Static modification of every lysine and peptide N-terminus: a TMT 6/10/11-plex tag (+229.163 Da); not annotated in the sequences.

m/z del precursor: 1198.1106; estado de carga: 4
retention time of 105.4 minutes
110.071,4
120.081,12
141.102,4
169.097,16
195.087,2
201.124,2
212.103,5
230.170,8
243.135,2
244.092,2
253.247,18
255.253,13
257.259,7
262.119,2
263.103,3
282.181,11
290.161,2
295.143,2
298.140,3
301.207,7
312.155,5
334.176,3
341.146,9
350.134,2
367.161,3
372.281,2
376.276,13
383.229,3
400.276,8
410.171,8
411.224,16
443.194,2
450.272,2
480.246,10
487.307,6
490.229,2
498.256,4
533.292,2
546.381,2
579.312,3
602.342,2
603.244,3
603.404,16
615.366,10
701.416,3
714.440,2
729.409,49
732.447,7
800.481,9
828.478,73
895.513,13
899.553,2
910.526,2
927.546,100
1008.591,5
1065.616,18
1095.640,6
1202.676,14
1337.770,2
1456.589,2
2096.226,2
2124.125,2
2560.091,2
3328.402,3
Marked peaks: 110.07 = imm. H | 120.08 = imm. F | 141.10 = internal PA-28 | 169.10 = internal PA | 195.09 = internal HG | 212.10 = internal PN | 230.17 = whole tag | 243.14 = internal LE | 244.09 = internal NE | 262.12 = internal NF | 263.10 = internal FD | 282.18 = internal PAL | 295.14 = internal FF | 301.21 = b1 | 334.18 = internal SVF | 341.15 = internal PNE | 350.13 = internal FDS | 372.28 = a2 | 376.28 = y1 | 400.28 = b2 | 410.17 = internal FFD | 411.22 = internal PALE | 487.31 = b3 | 490.23 = internal FDLN | 498.26 = internal PALES | 546.38 = y3 | 603.24 = internal PNEFD | 603.40 = y4 | 615.37 = b4 | 701.42 = a5 | 714.44 = y5-18 | 729.41 = b5 | 732.45 = y5 | 800.48 = a6 | 828.48 = b6 | 895.51 = y6 | 899.55 = a7 | 910.53 = b7-17 | 927.55 = b7 | 1008.59 = y7 | 1065.62 = y8 | 1095.64 = b9 | 1202.68 = y9 | 1337.77 = b11
Ranked matches: {"AVSQNVVPALESVFFDLNFTPNEFDSFDEVHGLYEGGIK": "90%"}
Theoretical neutral mass: 4788.4005 Da
Share of listed intensity explained: 85%
Measured neutral mass: 4788.413 Da
Stretches of unproven order: P8-A9, L10-E11, S12-V30, G37-I38

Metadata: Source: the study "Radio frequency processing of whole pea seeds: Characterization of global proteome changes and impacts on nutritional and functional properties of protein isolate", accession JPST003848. The material is from Lathyrus oleraceus subsp. oleraceus. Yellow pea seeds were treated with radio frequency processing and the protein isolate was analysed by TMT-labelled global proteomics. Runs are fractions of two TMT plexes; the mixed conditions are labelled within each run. Protein isolate from pea seeds, TMT labelling, fractionation into 8 fractions per plex, LC-MS/MS on Q Exactive. The digestion used trypsin. MS/MS acquired on Q Exactive.